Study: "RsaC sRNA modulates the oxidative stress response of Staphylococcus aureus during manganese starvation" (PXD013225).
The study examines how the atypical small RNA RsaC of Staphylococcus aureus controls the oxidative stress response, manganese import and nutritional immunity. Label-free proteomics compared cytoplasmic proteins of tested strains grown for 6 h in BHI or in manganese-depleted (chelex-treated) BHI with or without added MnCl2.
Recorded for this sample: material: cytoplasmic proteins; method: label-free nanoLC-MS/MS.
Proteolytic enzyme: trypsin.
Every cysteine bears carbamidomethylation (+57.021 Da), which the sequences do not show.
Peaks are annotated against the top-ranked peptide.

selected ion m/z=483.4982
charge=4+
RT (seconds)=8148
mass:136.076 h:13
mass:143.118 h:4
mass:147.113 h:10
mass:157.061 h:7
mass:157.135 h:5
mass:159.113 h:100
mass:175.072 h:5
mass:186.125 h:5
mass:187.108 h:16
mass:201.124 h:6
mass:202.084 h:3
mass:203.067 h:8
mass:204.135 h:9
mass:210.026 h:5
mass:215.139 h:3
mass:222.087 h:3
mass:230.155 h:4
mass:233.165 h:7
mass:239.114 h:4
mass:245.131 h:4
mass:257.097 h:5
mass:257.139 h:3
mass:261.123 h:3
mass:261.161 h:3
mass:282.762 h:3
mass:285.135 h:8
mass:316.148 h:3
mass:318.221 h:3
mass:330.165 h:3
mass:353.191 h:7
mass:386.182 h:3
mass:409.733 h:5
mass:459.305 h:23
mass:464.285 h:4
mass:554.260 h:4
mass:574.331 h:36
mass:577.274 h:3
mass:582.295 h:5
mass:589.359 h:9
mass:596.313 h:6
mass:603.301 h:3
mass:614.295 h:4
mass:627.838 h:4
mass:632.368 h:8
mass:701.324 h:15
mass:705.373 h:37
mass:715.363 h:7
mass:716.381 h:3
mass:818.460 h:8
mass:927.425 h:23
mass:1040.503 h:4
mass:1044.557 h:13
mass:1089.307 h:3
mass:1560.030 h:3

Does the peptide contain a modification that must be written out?
Modifications to report: none.

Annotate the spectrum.
mz,ion
159.113,a(2)
705.373,y(6)
574.331,y(5)
459.305,y(4)
187.108,b(2)
1044.557,y(9)
147.113,y(1)
818.460,y(7)
203.067,int. SD
285.135,int. HF
353.191,y(6)^2
715.363,y(12)^2
596.313,y(10)^2
409.733,y(7)^2
175.072,int. SD-CO
582.295,y(15)^3
239.114,int. TH
245.131,int. FP
230.155,y(4)^2
330.165,int. DLT
257.139,int. HF-CO
603.301,b(6)
215.139,int. LT
386.182,int. THF

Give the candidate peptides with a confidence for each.
SVSDLTHFPEIMDGRVK
Estimated probability: 0.99
Competing matches: none in contention